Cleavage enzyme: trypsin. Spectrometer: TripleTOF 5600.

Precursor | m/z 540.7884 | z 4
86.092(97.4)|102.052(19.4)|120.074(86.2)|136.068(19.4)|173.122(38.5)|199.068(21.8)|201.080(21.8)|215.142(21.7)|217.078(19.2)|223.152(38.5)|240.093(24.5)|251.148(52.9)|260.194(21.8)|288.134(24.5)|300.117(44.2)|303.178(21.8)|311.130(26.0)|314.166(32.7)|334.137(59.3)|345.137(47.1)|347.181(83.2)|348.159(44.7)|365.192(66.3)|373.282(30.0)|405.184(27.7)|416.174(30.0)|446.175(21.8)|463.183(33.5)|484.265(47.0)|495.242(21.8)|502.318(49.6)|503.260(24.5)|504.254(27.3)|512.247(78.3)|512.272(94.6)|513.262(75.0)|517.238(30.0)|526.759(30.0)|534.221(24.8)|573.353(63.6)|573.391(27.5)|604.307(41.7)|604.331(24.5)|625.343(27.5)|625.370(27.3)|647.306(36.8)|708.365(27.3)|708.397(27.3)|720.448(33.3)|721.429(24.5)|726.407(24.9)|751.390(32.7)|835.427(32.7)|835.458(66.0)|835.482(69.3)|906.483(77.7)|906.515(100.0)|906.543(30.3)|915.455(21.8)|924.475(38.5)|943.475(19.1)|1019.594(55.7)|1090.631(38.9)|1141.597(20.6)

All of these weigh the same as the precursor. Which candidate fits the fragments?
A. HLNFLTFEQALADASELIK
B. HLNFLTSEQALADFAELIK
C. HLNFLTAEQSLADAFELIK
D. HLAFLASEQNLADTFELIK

B
The matched b and y ions number 7 for A, 12 for B, 10 for C and 4 for D.

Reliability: near certain, 99%
Interpreted peaks:
mz,ion
223.15,a2
251.15,b2
260.19,y2
334.14,int(ADF)
345.14,int(SEQ)
347.18,b3-H2O
365.19,b3
373.28,y3
416.17,int(SEQA)
463.18,int(DFAE)
495.24,b4-NH3
502.32,y4
526.76,b9-H2O^2
573.35,y5
625.34,b5
708.40,b6-H2O
726.41,b6
835.46,y7
906.48,y8
924.48,b8-H2O
1019.59,y9
1090.63,y10